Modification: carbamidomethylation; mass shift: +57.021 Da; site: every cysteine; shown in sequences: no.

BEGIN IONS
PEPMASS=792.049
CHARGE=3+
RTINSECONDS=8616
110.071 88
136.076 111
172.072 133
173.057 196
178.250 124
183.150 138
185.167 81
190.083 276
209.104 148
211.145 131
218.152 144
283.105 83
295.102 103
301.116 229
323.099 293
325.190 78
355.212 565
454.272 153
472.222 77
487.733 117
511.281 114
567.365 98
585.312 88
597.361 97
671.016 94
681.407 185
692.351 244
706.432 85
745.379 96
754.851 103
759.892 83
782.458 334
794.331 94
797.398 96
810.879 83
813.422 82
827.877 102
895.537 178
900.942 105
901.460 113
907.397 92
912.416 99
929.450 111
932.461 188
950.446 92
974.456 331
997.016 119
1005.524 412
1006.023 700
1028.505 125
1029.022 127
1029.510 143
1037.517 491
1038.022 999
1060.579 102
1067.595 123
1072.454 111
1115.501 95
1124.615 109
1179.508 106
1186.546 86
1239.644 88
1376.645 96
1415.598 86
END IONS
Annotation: 218.152 [y2+ +AK]; 355.212 [y3+ +H]; 567.365 [y5+ +LV]; 681.407 [y6+ +N]; 782.458 [y7+ +T]; 895.537 [y8+ +L]; 1067.595 [y10+ +GD]; 1124.615 [y11+ +G]; 1239.644 [y12+ +D]; 1376.645 [y13+ +D(na)]; 745.379 [y14++ +L]; 932.461 [y17++ +NM(ox)I]; 1037.517 [y19++ +PL]; 173.057 [b2+ +DG]; 301.116 [b3+ +Q]; 1005.524 [y19-CH4SO++]; 1028.505 [y19-H2O++]; 1029.022 [y19-NH3++]; 283.105 [b3-H2O+]; 1186.546 [b11-CH4SO+]; 325.190 [int(PLN)]; 585.312 [int(PLNM(ox)I)]; 110.071 [immonium H]; 1006.023 [y19-CH4SO++ isotope]; 1038.022 [y19++ isotope]
Likeliest peptide: DGQPLNM(ox)ILDDGGDLTNLVHAK plus a sodium ion in place of a proton (+21.982 Da), site not determined, probability 90%
Organism: Caenorhabditis elegans

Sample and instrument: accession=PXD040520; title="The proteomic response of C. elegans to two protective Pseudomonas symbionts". Taxonomy: Caenorhabditis elegans. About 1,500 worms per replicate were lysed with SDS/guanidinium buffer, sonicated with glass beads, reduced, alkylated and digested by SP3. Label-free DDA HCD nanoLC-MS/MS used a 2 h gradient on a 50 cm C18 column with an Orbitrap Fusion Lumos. The sample: material: whole body; genotype: wild type; treatment: Pseudomonas lurida MYb11; time: 12 h post L4 (young adult); medium: peptone-free medium plates. The protease used was trypsin. MS instrument: Orbitrap Fusion Lumos | fragmentation: HCD.